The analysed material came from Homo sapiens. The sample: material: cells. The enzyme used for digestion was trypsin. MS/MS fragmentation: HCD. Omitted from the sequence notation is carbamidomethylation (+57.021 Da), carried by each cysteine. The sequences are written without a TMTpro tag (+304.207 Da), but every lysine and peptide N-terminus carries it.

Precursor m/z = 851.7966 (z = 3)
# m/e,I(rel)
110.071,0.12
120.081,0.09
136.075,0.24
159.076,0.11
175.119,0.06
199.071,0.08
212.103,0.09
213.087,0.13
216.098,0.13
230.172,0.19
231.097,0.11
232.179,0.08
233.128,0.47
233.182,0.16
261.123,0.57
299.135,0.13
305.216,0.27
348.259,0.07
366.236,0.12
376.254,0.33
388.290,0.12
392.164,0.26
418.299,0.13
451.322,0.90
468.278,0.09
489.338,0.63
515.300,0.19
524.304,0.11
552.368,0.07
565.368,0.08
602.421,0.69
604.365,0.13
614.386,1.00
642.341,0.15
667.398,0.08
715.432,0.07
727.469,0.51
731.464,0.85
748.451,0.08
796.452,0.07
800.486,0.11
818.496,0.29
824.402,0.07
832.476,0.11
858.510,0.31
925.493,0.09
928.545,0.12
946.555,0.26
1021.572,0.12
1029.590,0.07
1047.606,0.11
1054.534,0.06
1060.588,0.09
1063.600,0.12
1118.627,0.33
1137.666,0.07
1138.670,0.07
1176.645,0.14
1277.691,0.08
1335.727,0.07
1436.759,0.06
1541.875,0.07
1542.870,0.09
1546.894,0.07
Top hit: AIIESQTETGTPYMLYK - 99%
Modified residues: only the fixed ones; Molecular formula: C103[13C]14H187N21[15N]4O35S; Precursor error: -0.5 ppm; Intensity explained: 72%; Cleavages seen: 15 of 16; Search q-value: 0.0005; Measured neutral mass: 2552.368 Da; Termini: one end was not made by the enzyme; Residues whose order the peaks leave open: G10-T11
Explained peaks:
451.322	y1
614.386	y2
727.469	y3
858.510	y4
1021.572	y5
1118.627	y6
376.254	b1
489.338	b2
602.421	b3
731.464	b4
818.496	b5
946.555	b6
1047.606	b7
1176.645	b8
1277.691	b9
800.486	b5-H2O
928.545	b6-H2O
1029.590	b7-H2O
348.259	a1
159.076	int(TG)
213.087	int(TE-H2O)
216.098	int(SQ)
231.097	int(TE)
233.128	int(PY-CO)
261.123	int(PY)
392.164	int(PYM)
136.075	imm(Y)
305.216	whole tag